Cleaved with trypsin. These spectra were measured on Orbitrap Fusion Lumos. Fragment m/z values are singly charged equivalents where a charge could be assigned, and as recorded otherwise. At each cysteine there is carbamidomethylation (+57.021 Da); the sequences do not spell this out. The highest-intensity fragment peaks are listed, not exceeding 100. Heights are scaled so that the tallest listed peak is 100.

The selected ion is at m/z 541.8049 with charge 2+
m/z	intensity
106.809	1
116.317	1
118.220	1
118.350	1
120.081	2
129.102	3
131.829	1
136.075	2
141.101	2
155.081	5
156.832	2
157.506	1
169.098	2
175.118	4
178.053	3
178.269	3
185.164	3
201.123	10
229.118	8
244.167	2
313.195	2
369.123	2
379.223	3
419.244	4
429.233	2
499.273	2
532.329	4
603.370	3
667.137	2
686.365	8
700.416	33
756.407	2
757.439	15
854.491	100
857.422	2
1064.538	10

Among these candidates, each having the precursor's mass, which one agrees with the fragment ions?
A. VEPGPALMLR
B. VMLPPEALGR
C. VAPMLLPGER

Choose A, VEPGPALMLR.

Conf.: 0.99
What each peak is:
mz,ion
141.101,PA-CO internal
155.081,PG internal
169.098,PA internal
175.118,y1
201.123,a2
229.118,b2
379.223,y7^2
419.244,y3
532.329,y4
603.370,y5
700.416,y6
757.439,y7
854.491,y8